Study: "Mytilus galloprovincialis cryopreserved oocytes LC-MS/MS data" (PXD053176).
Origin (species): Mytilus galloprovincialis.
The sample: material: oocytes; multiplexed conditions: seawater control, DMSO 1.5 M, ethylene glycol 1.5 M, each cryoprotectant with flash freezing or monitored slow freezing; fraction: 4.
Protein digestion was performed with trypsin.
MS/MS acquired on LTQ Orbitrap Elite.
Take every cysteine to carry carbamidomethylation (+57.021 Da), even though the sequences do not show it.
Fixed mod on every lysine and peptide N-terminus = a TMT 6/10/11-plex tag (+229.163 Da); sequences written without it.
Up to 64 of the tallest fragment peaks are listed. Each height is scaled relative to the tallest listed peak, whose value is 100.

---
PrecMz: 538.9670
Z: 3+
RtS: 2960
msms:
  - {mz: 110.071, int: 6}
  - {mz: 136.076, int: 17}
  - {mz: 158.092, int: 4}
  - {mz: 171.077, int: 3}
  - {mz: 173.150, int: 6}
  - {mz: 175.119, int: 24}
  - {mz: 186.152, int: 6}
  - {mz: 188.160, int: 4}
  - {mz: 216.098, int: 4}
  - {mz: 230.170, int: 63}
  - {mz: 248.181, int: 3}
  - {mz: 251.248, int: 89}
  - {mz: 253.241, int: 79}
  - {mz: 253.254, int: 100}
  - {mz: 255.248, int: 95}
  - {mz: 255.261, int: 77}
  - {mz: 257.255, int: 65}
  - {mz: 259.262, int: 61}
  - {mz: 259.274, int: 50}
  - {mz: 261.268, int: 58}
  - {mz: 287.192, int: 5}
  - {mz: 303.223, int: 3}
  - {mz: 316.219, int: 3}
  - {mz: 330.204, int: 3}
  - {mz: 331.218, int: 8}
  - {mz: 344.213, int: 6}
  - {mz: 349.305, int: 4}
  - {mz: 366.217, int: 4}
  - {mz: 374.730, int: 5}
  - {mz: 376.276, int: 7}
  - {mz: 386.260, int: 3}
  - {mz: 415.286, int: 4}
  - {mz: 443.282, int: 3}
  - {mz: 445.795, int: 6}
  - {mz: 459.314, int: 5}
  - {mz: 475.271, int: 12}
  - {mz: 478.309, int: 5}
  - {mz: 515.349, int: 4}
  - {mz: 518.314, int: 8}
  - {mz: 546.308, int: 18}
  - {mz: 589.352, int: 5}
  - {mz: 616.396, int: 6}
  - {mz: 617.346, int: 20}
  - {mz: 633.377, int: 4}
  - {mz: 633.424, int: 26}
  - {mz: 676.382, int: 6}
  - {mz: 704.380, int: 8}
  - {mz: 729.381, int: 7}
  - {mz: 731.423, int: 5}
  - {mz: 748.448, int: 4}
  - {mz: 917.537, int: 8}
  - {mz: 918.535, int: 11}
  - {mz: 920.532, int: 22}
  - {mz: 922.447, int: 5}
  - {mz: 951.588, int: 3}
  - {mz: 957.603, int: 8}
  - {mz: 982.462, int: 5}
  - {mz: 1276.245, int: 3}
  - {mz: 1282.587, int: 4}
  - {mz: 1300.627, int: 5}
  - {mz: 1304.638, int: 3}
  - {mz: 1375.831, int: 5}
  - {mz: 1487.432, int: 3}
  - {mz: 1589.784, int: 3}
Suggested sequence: TSGAASYN[+0.9840]TKR
ID confidence: firm, 99%
Calculated monoisotopic mass: 1613.8779 Da
Precursor mass error: +0.8 ppm
Matched intensity: 23%
Bond coverage: 8 of 10
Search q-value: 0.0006
Protein match: VWFD domain-containing protein (MGAL_10B092382A, A0A8B6HNF8)
Neutral mass: 1613.879 Da
Peak identities:
136.076: imm. Y
158.092: y1-17
175.119: y1
230.170: tag ion
303.223: a1
331.218: b1
366.217: y4-17(2+)
374.730: y4(2+)
475.271: b3
515.349: y2-17
518.314: a4
546.308: b4
589.352: a5
616.396: y3-17
617.346: b5
633.424: y3
676.382: a6
704.380: b6
731.423: y4-17
748.448: y4
982.462: b8